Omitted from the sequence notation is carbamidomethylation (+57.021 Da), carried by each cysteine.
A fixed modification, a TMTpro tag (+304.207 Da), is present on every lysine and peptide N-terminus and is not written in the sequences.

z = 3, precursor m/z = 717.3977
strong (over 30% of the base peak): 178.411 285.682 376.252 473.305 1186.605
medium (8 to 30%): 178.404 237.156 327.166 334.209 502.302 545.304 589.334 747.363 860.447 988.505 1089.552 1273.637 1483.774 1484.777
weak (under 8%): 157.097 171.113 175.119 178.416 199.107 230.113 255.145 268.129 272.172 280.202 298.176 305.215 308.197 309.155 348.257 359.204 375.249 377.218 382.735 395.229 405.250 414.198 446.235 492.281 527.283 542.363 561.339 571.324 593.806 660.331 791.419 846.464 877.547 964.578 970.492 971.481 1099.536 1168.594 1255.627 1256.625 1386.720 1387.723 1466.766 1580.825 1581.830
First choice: APPPPISPTQLSDVSSPR (secure, 99%)
Molecular formula: C89[13C]7H157N23[15N]2O30
Error: +0.4 ppm
Matched intensity: 73%
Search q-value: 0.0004
Protein: Ankycorbin (RAI14, Q9P0K7)
Taxon: Homo sapiens
Observed mass: 2149.171 Da
Stretches of unproven order: none
Annotated peaks: 376.252 (b1+), 1186.605 (y11+), 473.305 (b2+), 747.363 (y7+), 1273.637 (y12+), 860.447 (y8+), 545.304 (y5+), 502.302 (int PPPPI), 1484.777 (y14+ M+1), 589.334 (int PPPPIS), 1483.774 (y14+), 1089.552 (y10+), 988.505 (y9+), 327.166 (int PTQ), 446.235 (y4+), 660.331 (y6+), 309.155 (int PTQ-H2O), 395.229 (int PPIS), 1387.723 (y13+ M+1), 964.578 (b7+), 405.250 (int PPPI), 272.172 (y2+), 877.547 (b6+), 971.481 (y9-NH3+), 1386.720 (y13+), 359.204 (y3+), 171.113 (int PT-CO), 1256.625 (y12-H2O+ M+1), 1168.594 (y11-H2O+), 1581.830 (y15+ M+1), 255.145 (y2-NH3+), 348.257 (a1+), 199.107 (int PT), 230.113 (int TQ), 593.806 (y11++), 542.363 (a3+), 305.215 (intact tag), 1255.627 (y12-H2O+), 308.197 (int PPI), 492.281 (int PPPIS), 298.176 (int PIS), 970.492 (y9-H2O+), 1580.825 (y15+), 414.198 (int SPTQ), 175.119 (y1+), 527.283 (int PTQLS)

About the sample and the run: The specimen is from Homo sapiens. Sample conditions: strain: HCT116; material: cell lysate; extract: soluble fraction after 48-58 °C heat gradient; multiplexed treatments: water control, O-acetyl-ADP-ribose, ADP-ribose, nicotinamide, NAD, AMP (1 mM each). Digested with trypsin. Instrument = Orbitrap Fusion Lumos; fragmentation = HCD.